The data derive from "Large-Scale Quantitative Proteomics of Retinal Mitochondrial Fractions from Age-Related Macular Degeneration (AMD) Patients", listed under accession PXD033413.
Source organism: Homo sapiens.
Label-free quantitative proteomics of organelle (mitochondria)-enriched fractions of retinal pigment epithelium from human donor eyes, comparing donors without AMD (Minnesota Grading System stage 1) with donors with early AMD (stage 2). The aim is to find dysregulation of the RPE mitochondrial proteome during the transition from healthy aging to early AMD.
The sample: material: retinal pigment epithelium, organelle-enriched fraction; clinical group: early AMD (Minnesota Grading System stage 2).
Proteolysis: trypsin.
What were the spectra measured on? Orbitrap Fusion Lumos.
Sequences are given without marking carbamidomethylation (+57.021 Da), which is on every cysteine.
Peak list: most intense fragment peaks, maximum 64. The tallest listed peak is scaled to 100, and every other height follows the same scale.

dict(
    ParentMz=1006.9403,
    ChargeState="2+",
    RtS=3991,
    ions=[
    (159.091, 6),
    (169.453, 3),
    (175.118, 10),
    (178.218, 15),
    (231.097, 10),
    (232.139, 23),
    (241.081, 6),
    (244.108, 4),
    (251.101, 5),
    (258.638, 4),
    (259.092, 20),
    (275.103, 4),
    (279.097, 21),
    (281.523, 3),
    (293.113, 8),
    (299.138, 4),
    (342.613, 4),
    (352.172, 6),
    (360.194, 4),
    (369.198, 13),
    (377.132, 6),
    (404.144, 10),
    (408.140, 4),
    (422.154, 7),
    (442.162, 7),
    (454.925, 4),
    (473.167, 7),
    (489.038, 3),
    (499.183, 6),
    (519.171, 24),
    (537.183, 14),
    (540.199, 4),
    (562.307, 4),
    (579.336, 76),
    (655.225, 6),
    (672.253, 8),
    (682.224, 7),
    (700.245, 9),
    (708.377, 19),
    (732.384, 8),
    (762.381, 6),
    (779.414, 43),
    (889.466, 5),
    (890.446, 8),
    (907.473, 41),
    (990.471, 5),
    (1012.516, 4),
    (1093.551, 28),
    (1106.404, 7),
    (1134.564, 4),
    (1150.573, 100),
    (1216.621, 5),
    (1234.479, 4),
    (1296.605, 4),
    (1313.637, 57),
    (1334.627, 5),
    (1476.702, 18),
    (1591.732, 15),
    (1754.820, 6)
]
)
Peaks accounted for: 175.118 = y_1 +R, 232.139 = y_2 +G, 369.198 = y_3 +H, 579.336 = y_5 +PL, 708.377 = y_6 +E, 779.414 = y_7 +A, 907.473 = y_8 +Q, 1093.551 = y_9 +W, 1150.573 = y_10 +G, 1313.637 = y_11 +Y, 1476.702 = y_12 +Y, 1591.732 = y_13 +D, 259.092 = b_2 +EE, 422.154 = b_3 +Y, 537.183 = b_4 +D, 700.245 = b_5 +Y, 1106.404 = b_8 +YGW, 1234.479 = b_9 +Q, 352.172 = y_3-NH3, 562.307 = y_5-NH3, 762.381 = y_7-NH3, 889.466 = y_8-H2O, 890.446 = y_8-NH3, 1296.605 = y_11-NH3, 241.081 = b_2-H2O, 404.144 = b_3-H2O, 519.171 = b_4-H2O, 231.097 = a_2, 672.253 = a_5, 244.108 = GW internal, 251.101 = YD-CO internal, 275.103 = EY-H2O internal, 279.097 = YD internal, 293.113 = EY internal, 408.140 = EYD internal, 442.162 = YDY internal, 499.183 = DYYG internal, 159.091 = immonium W
Peptide call: EEYDYYGWQAEPLHGR
Certainty: near certain, 99%
Chemical formula: C92H121N23O29 | Calculated mass: 2011.8701 Da | Precursor mass error: -2.0 ppm | Taxon: Homo sapiens | Cleavage: one end was not made by the enzyme | Order not shown by the fragments: P12-L13